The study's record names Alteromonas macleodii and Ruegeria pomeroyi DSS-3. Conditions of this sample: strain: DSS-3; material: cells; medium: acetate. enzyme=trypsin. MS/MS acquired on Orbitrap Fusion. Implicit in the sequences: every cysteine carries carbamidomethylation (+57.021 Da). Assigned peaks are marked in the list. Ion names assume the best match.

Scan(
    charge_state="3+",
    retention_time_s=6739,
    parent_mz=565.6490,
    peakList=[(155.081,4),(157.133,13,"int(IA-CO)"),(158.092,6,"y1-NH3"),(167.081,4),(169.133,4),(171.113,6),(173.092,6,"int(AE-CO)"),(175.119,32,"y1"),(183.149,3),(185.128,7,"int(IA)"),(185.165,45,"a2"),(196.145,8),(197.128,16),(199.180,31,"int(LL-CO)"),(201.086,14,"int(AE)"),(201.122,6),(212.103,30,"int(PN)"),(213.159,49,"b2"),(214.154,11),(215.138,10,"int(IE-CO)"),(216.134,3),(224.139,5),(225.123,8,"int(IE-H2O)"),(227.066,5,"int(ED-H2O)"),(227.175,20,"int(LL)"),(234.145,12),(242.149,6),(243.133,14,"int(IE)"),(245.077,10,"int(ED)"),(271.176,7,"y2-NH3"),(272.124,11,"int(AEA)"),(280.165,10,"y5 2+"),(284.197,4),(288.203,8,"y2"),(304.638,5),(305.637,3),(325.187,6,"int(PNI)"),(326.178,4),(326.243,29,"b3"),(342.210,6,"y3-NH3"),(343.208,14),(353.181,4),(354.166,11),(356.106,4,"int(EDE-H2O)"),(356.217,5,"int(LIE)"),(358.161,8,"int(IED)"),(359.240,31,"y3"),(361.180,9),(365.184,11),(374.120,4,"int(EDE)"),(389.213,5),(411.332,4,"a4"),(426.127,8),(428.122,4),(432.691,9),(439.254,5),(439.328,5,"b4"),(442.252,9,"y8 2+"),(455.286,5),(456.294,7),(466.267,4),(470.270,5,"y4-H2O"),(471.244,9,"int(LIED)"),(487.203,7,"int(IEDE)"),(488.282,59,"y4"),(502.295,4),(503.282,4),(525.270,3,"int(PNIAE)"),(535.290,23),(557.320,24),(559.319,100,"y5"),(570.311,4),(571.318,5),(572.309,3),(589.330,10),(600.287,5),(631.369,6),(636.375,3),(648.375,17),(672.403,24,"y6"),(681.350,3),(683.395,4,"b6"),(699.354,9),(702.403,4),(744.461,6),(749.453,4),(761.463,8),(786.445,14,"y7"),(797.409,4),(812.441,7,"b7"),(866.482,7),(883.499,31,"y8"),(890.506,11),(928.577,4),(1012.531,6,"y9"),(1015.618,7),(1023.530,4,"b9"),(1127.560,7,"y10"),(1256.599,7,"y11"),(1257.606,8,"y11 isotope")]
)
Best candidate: VLLIEDEPNIAEAIR 99%
Mods: none
Chemical formula: C75H127N19O25
Theoretical neutral mass: 1693.9251 Da
Precursor error: +0.1 ppm
Backbone bonds with an ion: 13 of 14
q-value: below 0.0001
Source protein: Response regulator (SPO1023, Q5LUN0)
Position in protein: 5-19
Protein's organism: Ruegeria pomeroyi
Stretches of unproven order: V1-L2